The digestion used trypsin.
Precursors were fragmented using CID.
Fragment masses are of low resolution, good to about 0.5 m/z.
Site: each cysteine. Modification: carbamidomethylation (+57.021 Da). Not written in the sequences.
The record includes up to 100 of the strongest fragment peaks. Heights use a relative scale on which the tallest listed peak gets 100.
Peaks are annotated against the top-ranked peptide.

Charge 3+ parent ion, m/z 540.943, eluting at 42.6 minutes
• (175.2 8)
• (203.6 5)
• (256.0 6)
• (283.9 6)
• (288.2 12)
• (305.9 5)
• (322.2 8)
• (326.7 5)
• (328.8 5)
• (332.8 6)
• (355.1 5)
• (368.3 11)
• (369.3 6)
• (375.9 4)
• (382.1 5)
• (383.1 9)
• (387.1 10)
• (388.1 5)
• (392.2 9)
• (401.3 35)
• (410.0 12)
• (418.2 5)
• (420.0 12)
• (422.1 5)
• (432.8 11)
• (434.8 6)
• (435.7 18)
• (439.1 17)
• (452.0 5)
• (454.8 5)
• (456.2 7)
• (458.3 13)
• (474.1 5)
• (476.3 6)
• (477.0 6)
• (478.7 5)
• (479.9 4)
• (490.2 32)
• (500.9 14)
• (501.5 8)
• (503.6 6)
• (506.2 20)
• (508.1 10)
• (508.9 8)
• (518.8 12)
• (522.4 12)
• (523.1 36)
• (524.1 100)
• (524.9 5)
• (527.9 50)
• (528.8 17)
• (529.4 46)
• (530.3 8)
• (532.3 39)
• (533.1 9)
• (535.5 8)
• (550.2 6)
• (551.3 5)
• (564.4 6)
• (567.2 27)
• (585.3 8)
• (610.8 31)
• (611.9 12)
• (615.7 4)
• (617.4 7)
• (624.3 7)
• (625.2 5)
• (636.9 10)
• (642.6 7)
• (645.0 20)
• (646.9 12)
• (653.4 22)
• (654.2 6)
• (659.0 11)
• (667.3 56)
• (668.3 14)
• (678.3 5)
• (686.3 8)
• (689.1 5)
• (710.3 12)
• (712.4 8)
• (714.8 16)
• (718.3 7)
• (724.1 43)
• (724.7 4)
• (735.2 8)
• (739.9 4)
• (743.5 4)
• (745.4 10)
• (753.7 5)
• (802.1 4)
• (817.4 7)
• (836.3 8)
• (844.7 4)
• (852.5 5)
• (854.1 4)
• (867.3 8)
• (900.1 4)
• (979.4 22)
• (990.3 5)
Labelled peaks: 175.2 y1 | 288.2 y2 | 401.3 y3 | 529.4 y4 | 527.9 y9 2+ | 567.2 b5 | 735.2 b7 | 368.3 b7 2+ | 432.8 b8 2+ | 979.4 b9 | 490.2 b9 2+ | 610.8 b11 2+ | 667.3 b12 2+ | 724.1 b13 2+ | 714.8 b13-H2O 2+ | 530.3 y4 isotope
Candidate: THCPAPAEDIQILR
Certainty: 99%
Molecular formula: C69H113N21O22S
Share of listed intensity explained: 34%
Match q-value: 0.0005
Order not shown by the fragments: T1-A5, P6-A7